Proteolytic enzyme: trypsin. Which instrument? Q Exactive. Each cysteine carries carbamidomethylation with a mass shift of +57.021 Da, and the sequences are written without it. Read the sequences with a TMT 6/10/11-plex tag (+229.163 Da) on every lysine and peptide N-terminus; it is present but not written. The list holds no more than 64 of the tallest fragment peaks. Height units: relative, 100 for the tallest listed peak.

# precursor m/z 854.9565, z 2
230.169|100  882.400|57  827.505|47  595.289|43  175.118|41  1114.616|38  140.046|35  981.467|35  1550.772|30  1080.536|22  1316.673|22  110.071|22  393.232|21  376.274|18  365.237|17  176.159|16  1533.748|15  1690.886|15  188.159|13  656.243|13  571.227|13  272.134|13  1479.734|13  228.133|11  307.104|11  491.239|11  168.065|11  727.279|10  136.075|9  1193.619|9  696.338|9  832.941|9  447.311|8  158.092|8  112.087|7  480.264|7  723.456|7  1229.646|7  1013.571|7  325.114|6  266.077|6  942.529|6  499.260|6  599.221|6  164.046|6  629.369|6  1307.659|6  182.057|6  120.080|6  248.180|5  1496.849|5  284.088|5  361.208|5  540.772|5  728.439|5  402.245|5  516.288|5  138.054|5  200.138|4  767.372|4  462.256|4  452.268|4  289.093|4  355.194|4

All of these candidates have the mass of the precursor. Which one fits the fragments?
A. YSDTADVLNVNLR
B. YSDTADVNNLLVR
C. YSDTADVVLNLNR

Answer: C

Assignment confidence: very strong
Annotation: [(112.087, "immonium R-NH3"), (136.075, "immonium Y"), (158.092, "y1-NH3"), (175.118, "y1"), (200.138, "internal-LN-CO"), (228.133, "internal-LN"), (230.169, "intact tag"), (272.134, "y2-NH3"), (365.237, "a1"), (393.232, "b1"), (402.245, "y3"), (452.268, "a2"), (462.256, "b2-H2O"), (480.264, "b2"), (499.260, "y4-NH3"), (516.288, "y4"), (595.289, "b3"), (629.369, "y5"), (696.338, "b4"), (728.439, "y6"), (767.372, "b5"), (827.505, "y7"), (882.400, "b6"), (942.529, "y8"), (981.467, "b7"), (1013.571, "y9"), (1080.536, "b8"), (1114.616, "y10"), (1193.619, "b9"), (1229.646, "y11"), (1307.659, "b10"), (1316.673, "y12")]